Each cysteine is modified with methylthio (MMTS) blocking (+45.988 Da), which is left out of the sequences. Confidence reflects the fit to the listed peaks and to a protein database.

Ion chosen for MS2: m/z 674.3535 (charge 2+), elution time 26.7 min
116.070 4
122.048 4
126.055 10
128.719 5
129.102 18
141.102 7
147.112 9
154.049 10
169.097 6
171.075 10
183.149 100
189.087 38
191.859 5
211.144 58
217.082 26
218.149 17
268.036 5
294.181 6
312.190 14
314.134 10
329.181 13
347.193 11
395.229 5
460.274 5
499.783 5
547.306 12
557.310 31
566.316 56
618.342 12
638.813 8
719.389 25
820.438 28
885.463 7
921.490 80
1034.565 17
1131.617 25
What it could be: {"SEPLTTTASIEAK": 0.99}
Formula: C57H98N14O23
Theoretical neutral mass: 1346.6929 Da
Mass error: -0.4 ppm
Explained intensity: 87%
Bonds covered: 11 of 12
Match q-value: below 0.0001
Protein: LOW QUALITY PROTEIN: twitchin-like (LOC103512392, A0A3Q0IZK0)
Organism: Diaphorina citri
Observed mass: 1346.692 Da
What each peak is:
116.070 4 ?
122.048 4 ?
126.055 10 ?
128.719 5 ?
129.102 18 y1-H2O+
141.102 7 ?
147.112 9 y1+
154.049 10 ?
169.097 6 ?
171.075 10 ?
183.149 100 int(PL-CO)
189.087 38 a2+
191.859 5 ?
211.144 58 int(PL)
217.082 26 b2+
218.149 17 y2+
268.036 5 ?
294.181 6 int(PLT-H2O)
312.190 14 int(PLT)
314.134 10 b3+
329.181 13 y3-H2O+
347.193 11 y3+
395.229 5 ?
460.274 5 y4+
499.783 5 ?
547.306 12 y5+
557.310 31 y11-H2O++
566.316 56 y11++
618.342 12 y6+
638.813 8 ?
719.389 25 y7+
820.438 28 y8+
885.463 7 ?
921.490 80 y9+
1034.565 17 y10+
1131.617 25 y11+

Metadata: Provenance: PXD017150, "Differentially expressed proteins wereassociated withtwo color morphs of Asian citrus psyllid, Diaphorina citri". Origin (species): Diaphorina citri. The protease used was trypsin. The mass spectrometer was Q Exactive.